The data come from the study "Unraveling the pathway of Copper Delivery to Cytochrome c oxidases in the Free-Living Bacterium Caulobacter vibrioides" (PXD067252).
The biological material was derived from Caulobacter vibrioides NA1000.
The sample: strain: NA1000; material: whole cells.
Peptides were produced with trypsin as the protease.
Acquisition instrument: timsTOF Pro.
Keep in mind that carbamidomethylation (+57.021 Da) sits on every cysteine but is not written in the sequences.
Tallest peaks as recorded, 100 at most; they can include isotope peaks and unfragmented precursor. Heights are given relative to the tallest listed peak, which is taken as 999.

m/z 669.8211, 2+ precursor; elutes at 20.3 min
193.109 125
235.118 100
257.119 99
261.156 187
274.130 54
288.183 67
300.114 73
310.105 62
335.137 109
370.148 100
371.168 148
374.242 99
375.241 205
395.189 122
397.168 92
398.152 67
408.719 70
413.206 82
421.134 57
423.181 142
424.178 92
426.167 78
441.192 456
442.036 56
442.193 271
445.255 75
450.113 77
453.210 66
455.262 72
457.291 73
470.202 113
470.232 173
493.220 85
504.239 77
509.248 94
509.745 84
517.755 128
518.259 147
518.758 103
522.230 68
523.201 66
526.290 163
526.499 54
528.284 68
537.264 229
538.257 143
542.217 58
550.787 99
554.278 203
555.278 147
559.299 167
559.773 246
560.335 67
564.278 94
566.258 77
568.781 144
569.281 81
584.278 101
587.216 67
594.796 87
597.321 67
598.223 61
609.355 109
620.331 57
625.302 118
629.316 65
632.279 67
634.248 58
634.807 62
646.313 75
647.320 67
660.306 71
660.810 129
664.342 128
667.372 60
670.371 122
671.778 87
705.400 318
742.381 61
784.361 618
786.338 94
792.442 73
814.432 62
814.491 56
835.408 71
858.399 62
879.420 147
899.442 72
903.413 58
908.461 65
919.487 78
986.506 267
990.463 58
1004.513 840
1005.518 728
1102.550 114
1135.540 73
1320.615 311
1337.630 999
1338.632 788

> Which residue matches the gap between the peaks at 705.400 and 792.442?
They sit 87.042 apart, and that matches serine (S) (residue mass 87.032).

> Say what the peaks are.
261.16 y(2) +NK, 374.24 y(3) +L, 705.40 y(6) +PPH, 792.44 y(7) +S, 1004.51 y(9) +PD, 559.77 y(10)++ +N, 335.14 b(3) +GYN, 634.25 b(6) +PDS, 986.51 y(9)-H2O, 550.79 y(10)-H2O++, 660.81 parent-H2O++, 1005.52 y(9) 13C

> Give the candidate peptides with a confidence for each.
GYNPDSPPHLNK
Est. probability: 90%
Competing matches: none found

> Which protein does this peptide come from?
Glucosamine-6-phosphate deaminase (CCNA_00569, A0A0H3C515), residues 342 to 353.

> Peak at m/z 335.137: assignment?
The annotation at m/z 335.137 is b(3), which stands for the first 3 residues (GYN), charge 1+.

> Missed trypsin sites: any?
No.

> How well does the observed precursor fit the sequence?
With a calculated m/z of 669.8255, the error comes to -6.5 ppm.